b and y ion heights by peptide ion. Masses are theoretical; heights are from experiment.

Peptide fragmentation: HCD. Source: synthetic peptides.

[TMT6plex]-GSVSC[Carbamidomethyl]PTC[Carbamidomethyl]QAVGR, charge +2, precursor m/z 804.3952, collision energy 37
175.119 37 y1
232.140 19 y2
287.192 26 b1
331.209 11 y3
374.224 53 b2
396.195 5 y7(2+)
402.246 16 y4
444.721 2 y8(2+)
473.292 43 b3
530.305 11 y5
560.324 42 b4
690.335 13 y6
720.355 100 b5
791.383 6 y7
817.408 2 b6
888.436 61 y8
918.455 29 b7
1048.466 23 y9
1078.486 14 b8
1135.498 45 y10
1206.544 14 b9
1234.567 14 y11
1277.582 15 b10
1321.599 14 y12
1376.650 4 b11
1433.672 15 b12

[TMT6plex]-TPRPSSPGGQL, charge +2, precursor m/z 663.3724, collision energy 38
132.102 10 y1
260.160 10 y2
317.182 4 y3
331.218 100 b1
374.203 2 y4
384.732 8 b5(2+)
428.248 27 b6(2+)
471.256 68 y5
476.774 3 b7(2+)
498.267 2 y10(2+)
505.285 10 b8(2+)
533.796 30 b9(2+)
558.288 11 y6
597.825 96 b10(2+)
742.373 17 y8
768.457 3 b5
855.489 11 b6
995.527 63 y10
1009.563 7 b8
1066.584 16 b9
1194.643 3 b10

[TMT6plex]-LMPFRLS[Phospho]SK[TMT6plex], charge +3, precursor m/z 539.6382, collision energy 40
343.254 71 b1
376.276 60 y1
437.762 54 b5(2+)
463.308 38 y2
474.295 100 b2
494.304 6 b6(2+)
718.416 22 b4

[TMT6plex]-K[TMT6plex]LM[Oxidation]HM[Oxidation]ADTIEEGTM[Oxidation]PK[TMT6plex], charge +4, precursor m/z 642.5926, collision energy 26
237.168 12 y2(2+)
310.686 10 y3(2+)
361.209 3 y4(2+)
376.276 6 y1
389.720 2 y5(2+)
439.907 1 b7(3+)
454.241 2 y6(2+)
473.328 100 y2
473.589 6 b8(3+)
511.284 3 b9(3+)
554.298 15 b10(3+)
566.325 1 b5(2+)
597.312 14 b11(3+)
601.843 1 b6(2+)
616.320 12 b12(3+)
620.364 10 y3
650.002 6 b13(3+)
659.357 4 b7(2+)
699.014 2 b14(3+)
709.880 8 b8(2+)
721.412 2 y4
766.422 17 b9(2+)
778.433 4 y5
830.944 23 b10(2+)
895.465 16 b11(2+)
907.476 2 y6
923.976 12 b12(2+)
974.500 5 b13(2+)
1048.017 3 b14(2+)

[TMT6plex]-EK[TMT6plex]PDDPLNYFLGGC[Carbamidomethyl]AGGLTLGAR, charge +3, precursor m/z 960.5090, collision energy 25
175.119 2 y1
303.178 3 y3
358.739 2 b2(2+)
359.213 2 b1
416.262 2 y4
464.779 26 b4(2+)
488.256 1 y10(2+)
517.309 3 y5
522.292 100 b5(2+)
570.819 2 b6(2+)
601.819 3 y13(2+)
627.361 11 b7(2+)
675.353 3 y14(2+)
684.382 21 b8(2+)
687.415 3 y7
716.471 2 b2
744.436 9 y8
756.885 2 y15(2+)
765.914 35 b9(2+)
815.473 7 y9
839.448 46 b10(2+)
895.990 42 b11(2+)
918.975 2 y18(2+)
924.501 14 b12(2+)
928.550 3 b4
953.012 7 b13(2+)
975.504 5 y10
976.488 2 y19(2+)
1032.526 11 y11
1033.027 5 b14(2+)
1043.577 7 b5
1068.545 5 b15(2+)
1089.547 39 y12
1097.056 2 b16(2+)
1125.567 1 b17(2+)
1182.109 2 b18(2+)
1202.631 18 y13
1232.633 2 b19(2+)
1253.714 2 b7
1289.175 1 b20(2+)
1349.699 9 y14
1353.204 1 b22(2+)
1367.757 2 b8
1512.763 3 y15
1530.820 2 b9
1626.806 2 y16
1836.943 8 y18
1951.969 1 y19

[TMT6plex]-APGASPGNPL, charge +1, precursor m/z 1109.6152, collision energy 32
229.155 20 y2
301.207 81 b1
343.198 5 y3
398.260 5 b2
455.282 13 b3
497.272 50 y5
526.319 52 b4
584.304 12 y6
613.351 100 b5
710.403 1 b6
767.425 11 b7
809.415 65 y9
881.468 70 b8
978.521 3 b9

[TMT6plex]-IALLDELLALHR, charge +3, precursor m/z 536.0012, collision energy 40
175.119 40 y1
312.178 25 y2
343.254 27 b1
414.291 70 b2
425.262 26 y3
496.299 79 y4
527.375 100 b3
609.383 65 y5
640.460 36 b4
722.467 20 y6
755.486 98 b5
884.529 63 b6
966.537 15 y8
997.613 19 b7

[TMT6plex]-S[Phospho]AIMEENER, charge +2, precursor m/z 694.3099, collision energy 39
175.119 100 y1
304.162 11 y2
397.169 21 b1
418.204 38 y3
547.247 35 y4
581.290 26 b3
676.290 16 y5
712.330 8 b4
807.330 29 y6
841.373 6 b5
920.414 16 y7
991.451 31 y8

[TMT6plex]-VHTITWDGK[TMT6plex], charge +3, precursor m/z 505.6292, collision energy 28
233.652 5 b2(2+)
274.666 2 y3(2+)
284.176 41 b3(2+)
329.239 4 b1
340.718 24 b4(2+)
367.705 12 y4(2+)
376.276 7 y1
391.242 44 b5(2+)
418.229 11 y5(2+)
433.297 73 y2
466.298 17 b2
474.771 1 y6(2+)
484.282 6 b6(2+)
541.795 23 b7(2+)
548.324 100 y3
567.345 29 b3
680.429 21 b4
734.403 35 y4
781.477 15 b5
835.451 34 y5
948.535 1 y6

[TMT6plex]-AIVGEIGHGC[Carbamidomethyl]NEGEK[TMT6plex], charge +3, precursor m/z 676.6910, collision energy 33
301.207 40 b1
376.276 66 y1
403.216 1 y5(2+)
414.291 42 b2
483.232 1 y6(2+)
503.798 64 b8(2+)
505.318 20 y2
511.742 2 y7(2+)
513.360 32 b3
532.309 60 b9(2+)
562.340 100 y3
570.381 22 b4
580.272 62 y8(2+)
608.783 25 y9(2+)
612.324 26 b10(2+)
669.345 17 b11(2+)
691.382 32 y4
699.424 93 b5
733.867 16 b12(2+)
758.357 3 y12(2+)
762.377 3 b13(2+)
805.425 29 y5
807.891 4 y13(2+)
812.508 29 b6
826.899 5 b14(2+)
864.433 3 y14(2+)
869.529 77 b7
965.456 17 y6
1006.588 4 b8
1022.477 61 y7
1063.610 1 b9
1159.536 2 y8
1216.558 4 y9

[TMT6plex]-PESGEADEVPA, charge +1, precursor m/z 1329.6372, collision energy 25
456.266 6 b2
543.298 3 b3
600.319 1 b4
729.362 7 b5
800.399 6 b6
915.426 25 b7
1044.468 34 b8
1143.537 100 b9
1240.589 2 b10